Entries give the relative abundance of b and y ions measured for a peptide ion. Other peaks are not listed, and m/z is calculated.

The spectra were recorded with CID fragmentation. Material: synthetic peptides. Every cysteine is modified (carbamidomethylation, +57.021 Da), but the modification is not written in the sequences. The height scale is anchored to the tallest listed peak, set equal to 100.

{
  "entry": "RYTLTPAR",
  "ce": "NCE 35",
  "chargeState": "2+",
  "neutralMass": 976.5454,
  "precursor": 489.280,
  "mz": [821.452,803.441,732.404,658.388,635.351,557.341,534.303,444.257,421.219,411.229,402.224,366.706,343.209,320.172,318.179,246.156,175.119],
  "y": [70,100,4,38,81,11,12,11,4,4,2,1,13,4,1,1,45],
  "ion": ["y7","b7","b6","y6","b5","y5","b4","y4","b3","y7^2","b7^2","b6^2","y3","b2","b5^2","y2","y1"]
}

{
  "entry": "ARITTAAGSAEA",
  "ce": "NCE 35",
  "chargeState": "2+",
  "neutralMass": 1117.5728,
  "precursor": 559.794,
  "mz": [900.490,891.442,829.453,778.358,742.421,685.399,677.310,614.362,576.262,543.325,524.275,515.270,505.225,450.749,442.277,434.188,415.230,377.167,341.230,290.135,228.146,219.098],
  "y": [32,2,16,1,8,27,4,16,4,7,3,100,11,11,26,10,3,2,2,4,2,5],
  "ion": ["b10","y10","b9","y9","b8","b7","y8","b6","y7","b5","y11^2","b11^2","y6","b10^2","b4","y5","b9^2","y4","b3","y3","b2","y2"]
}

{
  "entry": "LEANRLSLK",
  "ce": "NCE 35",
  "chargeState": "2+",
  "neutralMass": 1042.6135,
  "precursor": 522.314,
  "mz": [930.537,897.515,801.494,784.431,730.457,697.399,616.414,584.315,465.772,460.313,449.261,428.214,401.251,392.719,347.229,314.171,260.197,243.134],
  "y": [4,78,69,47,13,16,9,13,44,11,4,2,100,9,13,4,13,22],
  "ion": ["y8","b8","y7","b7","y6","b6","y5","b5","y8^2","y4","b8^2","b4","y7^2","b7^2","y3","b3","y2","b2"]
}

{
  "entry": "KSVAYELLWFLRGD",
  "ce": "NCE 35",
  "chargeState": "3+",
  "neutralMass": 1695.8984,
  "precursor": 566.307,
  "mz": [1090.593,906.483,904.514,793.399,791.430,784.909,782.438,753.927,678.346,675.876,619.334,607.320,549.303,545.800,510.287,460.251,453.745,452.761,397.203,396.219,386.240,347.167,339.676,304.164,191.066],
  "y": [4,6,27,37,19,2,10,100,5,18,29,48,10,31,4,30,11,21,46,5,2,15,1,11,7],
  "ion": ["b9","y7","b8","y6","b7","y13^2","b13^2","b12^2","b6","b11^2","b10^2","y5","b5","b9^2","y8^2","y4","y7^2","b8^2","y6^2","b7^2","b4","y3","b6^2","y5^2","y2"]
}

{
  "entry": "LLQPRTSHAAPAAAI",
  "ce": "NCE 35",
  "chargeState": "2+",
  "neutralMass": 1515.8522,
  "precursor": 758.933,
  "mz": [1162.633,1075.601,1004.564,933.526,796.468,721.399,709.436,702.391,693.386,657.867,645.849,622.349,608.388,586.830,584.340,581.820,538.304,513.303,502.785,467.267,442.266,355.234],
  "y": [15,100,20,11,3,3,1,5,75,64,6,38,4,7,1,4,17,8,4,1,29,2],
  "ion": ["y12","b10","b9","b8","b7","y8","b6","y14^2","b14^2","b13^2","y13^2","b12^2","b5","b11^2","y7","y12^2","b10^2","y6","b9^2","b8^2","y5","b3"]
}

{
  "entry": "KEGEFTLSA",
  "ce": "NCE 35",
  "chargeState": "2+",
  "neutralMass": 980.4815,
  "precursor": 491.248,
  "mz": [892.441,805.409,724.351,692.325,591.277,538.287,446.724,444.209,403.208,391.219,290.171,177.087],
  "y": [13,63,2,11,9,8,100,9,5,6,5,24],
  "ion": ["b8","b7","y7","b6","b5","y5","b8^2","b4","b7^2","y4","y3","y2"]
}

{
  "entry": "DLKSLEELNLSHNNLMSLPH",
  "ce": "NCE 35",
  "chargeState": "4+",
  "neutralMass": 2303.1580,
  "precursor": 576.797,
  "mz": [1042.542,928.499,926.467,860.947,815.415,804.405,747.383,745.383,717.037,697.370,692.690,690.362,688.841,686.372,649.991,646.991,631.819,617.980,584.286,557.329,540.272,536.606,531.761,521.774,498.591,497.258,464.753,453.246,408.211,366.214,292.647,253.130,229.118],
  "y": [2,2,2,52,7,100,3,2,1,2,3,2,8,3,2,5,6,19,41,3,2,34,3,6,1,2,3,37,1,2,4,9,1],
  "ion": ["b9","b8","b16^2","b15^2","b7","b14^2","b13^2","y13^2","b19^3","y6","y18^3","b12^2","y12^2","b6","y17^3","b17^3","y11^2","b16^3","y5","b5","y14^3","b14^3","y9^2","b9^2","b13^3","y13^3","b8^2","y4","b7^2","y3","y5^2","y2","b2"]
}

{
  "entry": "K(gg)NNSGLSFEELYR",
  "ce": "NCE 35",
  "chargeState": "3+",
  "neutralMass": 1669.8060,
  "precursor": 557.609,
  "mz": [1091.512,1056.536,962.469,943.452,856.420,815.401,748.854,728.369,714.841,709.352,667.323,615.284,610.781,600.798,580.309,546.259,528.772,481.738,472.230,471.231,451.266,428.714,408.204,364.688,357.188,355.179,338.182,308.146,290.658,279.635,226.137,175.119],
  "y": [2,5,6,11,19,24,10,43,19,57,64,100,20,9,64,70,31,18,74,9,36,53,14,12,8,11,63,48,1,3,3,6],
  "ion": ["b9","y8","b8","y7","y6","b7","b12^2","b6","y12^2","y5","b11^2","b5","b10^2","y10^2","y4","b9^2","y8^2","b8^2","y7^2","b3","y3","y6^2","b7^2","b6^2","b2","y5^2","y2","b5^2","y4^2","b4^2","y3^2","y1"]
}

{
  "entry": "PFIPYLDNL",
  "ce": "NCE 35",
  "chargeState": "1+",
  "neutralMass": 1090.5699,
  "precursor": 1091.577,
  "mz": [960.483,847.456,846.440,734.372,731.413,618.329,474.256,455.265,358.213],
  "y": [8,17,16,100,18,7,2,2,2],
  "ion": ["b8","y7","b7","y6","b6","b5","y4","b4","b3"]
}

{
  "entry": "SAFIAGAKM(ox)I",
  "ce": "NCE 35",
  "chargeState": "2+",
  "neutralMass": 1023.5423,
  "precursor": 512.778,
  "mz": [893.455,866.480,746.420,719.412,618.325,606.328,547.287,535.291,490.266,478.269,469.262,447.231,433.744,419.229,407.232,373.713,306.145,279.137,159.076],
  "y": [31,12,23,20,16,68,4,76,100,11,4,94,33,35,15,20,24,38,2],
  "ion": ["b9","y8","b8","y7","b7","y6","b6","y5","b5","y4","y9^2","b9^2","y8^2","b4","y3","b8^2","b3","y2","b2"]
}